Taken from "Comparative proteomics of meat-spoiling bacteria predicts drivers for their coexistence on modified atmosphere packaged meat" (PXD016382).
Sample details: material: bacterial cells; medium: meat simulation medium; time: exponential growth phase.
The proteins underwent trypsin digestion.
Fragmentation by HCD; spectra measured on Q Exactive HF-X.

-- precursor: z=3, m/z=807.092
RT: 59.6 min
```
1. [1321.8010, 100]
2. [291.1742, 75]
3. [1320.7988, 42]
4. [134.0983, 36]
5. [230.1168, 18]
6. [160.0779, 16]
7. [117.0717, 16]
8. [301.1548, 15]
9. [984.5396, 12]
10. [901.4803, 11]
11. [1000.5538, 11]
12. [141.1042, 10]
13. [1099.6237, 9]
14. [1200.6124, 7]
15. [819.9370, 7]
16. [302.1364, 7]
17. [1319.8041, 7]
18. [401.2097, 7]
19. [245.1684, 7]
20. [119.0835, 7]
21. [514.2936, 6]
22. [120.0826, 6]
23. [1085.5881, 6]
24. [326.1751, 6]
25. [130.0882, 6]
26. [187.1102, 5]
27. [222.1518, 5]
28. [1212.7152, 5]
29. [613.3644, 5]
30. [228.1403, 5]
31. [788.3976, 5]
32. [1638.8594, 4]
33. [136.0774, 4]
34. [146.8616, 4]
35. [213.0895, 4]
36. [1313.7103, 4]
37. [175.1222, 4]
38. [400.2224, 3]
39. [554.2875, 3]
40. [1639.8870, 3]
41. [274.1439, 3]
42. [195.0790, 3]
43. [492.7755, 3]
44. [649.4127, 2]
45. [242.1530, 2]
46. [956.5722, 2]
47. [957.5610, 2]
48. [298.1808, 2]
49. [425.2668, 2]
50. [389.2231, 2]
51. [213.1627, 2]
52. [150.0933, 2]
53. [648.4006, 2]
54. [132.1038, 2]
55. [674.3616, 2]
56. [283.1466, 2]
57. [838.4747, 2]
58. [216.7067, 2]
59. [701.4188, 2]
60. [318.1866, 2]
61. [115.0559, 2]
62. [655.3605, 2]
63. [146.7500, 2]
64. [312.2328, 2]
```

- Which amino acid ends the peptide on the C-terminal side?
  The residue is arginine (R).

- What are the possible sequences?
  TQAVAFYPDIIDTPGEYILHR [confident, 99%]

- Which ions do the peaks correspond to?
  b2 (230.12), b3 (301.15), y8 (984.54), y15 2+ (901.48), y10 (1200.61), y14 2+ (819.94), F immonium (120.08), y9 (1085.59), y14 (1638.86), Y immonium (136.08), b2-NH3 (213.09), y11 (1313.71), y1 (175.12), b4 (400.22), y8 2+ (492.78), y3 (425.27), b3-H2O (283.15), y5 (701.42)

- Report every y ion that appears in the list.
  y1, y3, y5, y8, y9, y10, y11, y14 and y15.